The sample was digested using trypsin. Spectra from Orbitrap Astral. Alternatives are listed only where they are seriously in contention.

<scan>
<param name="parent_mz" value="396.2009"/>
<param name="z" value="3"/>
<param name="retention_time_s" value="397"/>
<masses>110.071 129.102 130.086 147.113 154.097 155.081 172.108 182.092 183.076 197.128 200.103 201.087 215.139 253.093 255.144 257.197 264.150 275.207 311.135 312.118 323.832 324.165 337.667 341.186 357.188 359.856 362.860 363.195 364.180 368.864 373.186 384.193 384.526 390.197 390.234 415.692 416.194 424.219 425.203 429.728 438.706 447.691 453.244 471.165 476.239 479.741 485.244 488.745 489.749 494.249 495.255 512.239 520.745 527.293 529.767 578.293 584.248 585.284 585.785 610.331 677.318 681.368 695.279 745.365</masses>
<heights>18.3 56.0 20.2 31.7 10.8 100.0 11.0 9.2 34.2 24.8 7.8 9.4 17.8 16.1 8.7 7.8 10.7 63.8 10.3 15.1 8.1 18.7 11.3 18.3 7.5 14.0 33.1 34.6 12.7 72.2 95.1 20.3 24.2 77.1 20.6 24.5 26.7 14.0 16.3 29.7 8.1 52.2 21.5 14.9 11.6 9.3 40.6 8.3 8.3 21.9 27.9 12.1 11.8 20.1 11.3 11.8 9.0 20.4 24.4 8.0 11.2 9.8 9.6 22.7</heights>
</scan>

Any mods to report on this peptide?
Yes, as follows: oxidation on M6.

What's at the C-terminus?
The residue is lysine (K).

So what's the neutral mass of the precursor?
1185.581 Da. Working: subtract the proton mass 1.00728 from the m/z, then multiply by 3.

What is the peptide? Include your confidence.
QAEIAM[Oxidation]HDKK [99%]

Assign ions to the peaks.
110.07 -> immonium H, 129.10 -> y(1)-H2O, 130.09 -> y(1)-NH3, 147.11 -> y(1), 172.11 -> a(2), 182.09 -> b(2)-H2O, 183.08 -> b(2)-NH3, 200.10 -> b(2), 201.09 -> internal-AE, 253.09 -> internal-HD, 255.14 -> y(4)-H2O^2+, 257.20 -> y(2)-H2O, 264.15 -> y(4)^2+, 275.21 -> y(2), 311.14 -> b(3)-H2O, 312.12 -> b(3)-NH3, 337.67 -> y(5)^2+, 341.19 -> y(6)-CH4SO^2+, 364.18 -> y(6)-H2O^2+, 373.19 -> y(6)^2+, 390.20 -> prec-H2O^3+, 390.23 -> y(3), 424.22 -> b(4)-H2O, 425.20 -> b(4)-NH3, 429.73 -> y(7)^2+, 447.69 -> b(8)-H2O^2+, 471.17 -> internal-AM[Oxidation]HD, 485.24 -> y(8)-H2O^2+, 494.25 -> y(8)^2+, 495.26 -> b(5)-H2O, 520.75 -> b(9)^2+, 527.29 -> y(4), 529.77 -> y(9)^2+, 610.33 -> y(5)-CH4SO, 681.37 -> y(6)-CH4SO, 745.37 -> y(6)

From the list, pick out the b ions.
b2 and b9.

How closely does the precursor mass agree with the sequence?
The calculated m/z is 396.2010, so the error is -0.3 ppm.